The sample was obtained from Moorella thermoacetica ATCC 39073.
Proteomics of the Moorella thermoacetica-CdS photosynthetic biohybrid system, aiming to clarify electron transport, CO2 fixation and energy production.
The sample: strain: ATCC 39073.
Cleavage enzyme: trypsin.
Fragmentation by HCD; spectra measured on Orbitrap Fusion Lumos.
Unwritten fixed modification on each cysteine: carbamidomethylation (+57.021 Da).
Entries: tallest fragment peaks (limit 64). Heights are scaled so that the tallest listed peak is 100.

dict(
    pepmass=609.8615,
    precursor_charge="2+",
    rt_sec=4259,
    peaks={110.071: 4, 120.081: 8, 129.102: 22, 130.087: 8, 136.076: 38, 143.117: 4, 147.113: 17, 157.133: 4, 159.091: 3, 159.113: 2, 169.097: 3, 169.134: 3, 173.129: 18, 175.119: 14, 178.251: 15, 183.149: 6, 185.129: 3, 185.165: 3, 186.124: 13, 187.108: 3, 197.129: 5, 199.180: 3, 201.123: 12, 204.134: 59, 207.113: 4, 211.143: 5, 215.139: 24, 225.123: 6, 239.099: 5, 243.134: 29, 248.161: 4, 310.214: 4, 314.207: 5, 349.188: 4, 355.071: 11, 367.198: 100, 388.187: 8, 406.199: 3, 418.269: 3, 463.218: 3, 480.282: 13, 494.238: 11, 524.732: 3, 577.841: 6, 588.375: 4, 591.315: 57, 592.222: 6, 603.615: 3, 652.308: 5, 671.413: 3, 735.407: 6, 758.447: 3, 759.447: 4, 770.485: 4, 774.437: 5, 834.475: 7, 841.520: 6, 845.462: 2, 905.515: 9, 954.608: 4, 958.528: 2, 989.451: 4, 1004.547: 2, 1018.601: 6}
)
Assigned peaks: 129.102 -> y1-H2O+ | 130.087 -> y1-NH3+ | 147.113 -> y1+ | 173.129 -> a2+ | 201.123 -> b2+ | 248.161 -> y2+ | 314.207 -> b3+ | 418.269 -> y4+ | 588.375 -> y6+ | 671.413 -> y7-CH4SO+ | 735.407 -> y7+ | 834.475 -> y8+ | 841.520 -> y9-CH4SO+ | 905.515 -> y9+ | 1018.601 -> y10+
Candidate peptides:
* SILAVM[Oxidation]GLGITK 0.90
Molecular formula: C54H99N13O16S
Calculated mass: 1217.7053 Da
Precursor mass error: +2.5 ppm
Share of listed intensity explained: 20%
Cleavages seen: 8 of 11
Residues the ladder does not order: S1-I2, G7-L8, G9-I10